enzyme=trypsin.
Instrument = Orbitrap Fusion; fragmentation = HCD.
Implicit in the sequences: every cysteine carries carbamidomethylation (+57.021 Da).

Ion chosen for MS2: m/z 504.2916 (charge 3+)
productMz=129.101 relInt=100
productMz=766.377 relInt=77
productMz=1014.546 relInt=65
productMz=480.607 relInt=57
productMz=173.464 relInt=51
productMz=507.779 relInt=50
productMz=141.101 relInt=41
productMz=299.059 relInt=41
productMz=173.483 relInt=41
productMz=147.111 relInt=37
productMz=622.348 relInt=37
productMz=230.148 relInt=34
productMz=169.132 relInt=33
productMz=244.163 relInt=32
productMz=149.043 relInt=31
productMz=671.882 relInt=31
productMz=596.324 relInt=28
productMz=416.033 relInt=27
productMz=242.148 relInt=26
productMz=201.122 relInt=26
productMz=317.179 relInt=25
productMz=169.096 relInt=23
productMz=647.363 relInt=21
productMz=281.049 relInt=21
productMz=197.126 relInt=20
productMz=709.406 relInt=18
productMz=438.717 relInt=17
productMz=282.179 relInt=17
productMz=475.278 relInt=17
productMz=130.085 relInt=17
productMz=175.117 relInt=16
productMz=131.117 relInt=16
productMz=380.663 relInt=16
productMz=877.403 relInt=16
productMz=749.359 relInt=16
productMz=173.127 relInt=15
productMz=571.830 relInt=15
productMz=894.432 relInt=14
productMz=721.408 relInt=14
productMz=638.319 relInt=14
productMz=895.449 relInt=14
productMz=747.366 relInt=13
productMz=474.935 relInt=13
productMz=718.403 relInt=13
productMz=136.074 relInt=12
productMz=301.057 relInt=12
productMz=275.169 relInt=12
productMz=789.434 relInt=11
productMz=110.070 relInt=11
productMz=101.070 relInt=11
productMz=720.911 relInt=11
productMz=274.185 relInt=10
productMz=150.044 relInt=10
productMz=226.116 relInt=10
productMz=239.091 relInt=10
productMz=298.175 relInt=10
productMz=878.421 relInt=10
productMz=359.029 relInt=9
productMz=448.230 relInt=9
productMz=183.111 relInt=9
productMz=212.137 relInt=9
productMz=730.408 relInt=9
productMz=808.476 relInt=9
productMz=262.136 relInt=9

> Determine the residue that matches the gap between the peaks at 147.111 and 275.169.
For a gap of 128.058, the match is glutamine (Q), with residue mass 128.059.

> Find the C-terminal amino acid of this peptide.
It is lysine (K).

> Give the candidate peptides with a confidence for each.
#1 APVTKPQAATASLQK, probability 0.99

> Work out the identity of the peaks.
y1-H2O 129.101
y10 1014.546
y14+++ 480.607
y10++ 507.779
a2 141.101
y1 147.111
y12++ 622.348
y13++ 671.882
b2 169.096
y6 647.363
y4 475.278
y1-NH3 130.085
y11++ 571.830
y7 718.403
y2 275.169
y8 789.434
imm Q 101.070
PVT internal 298.175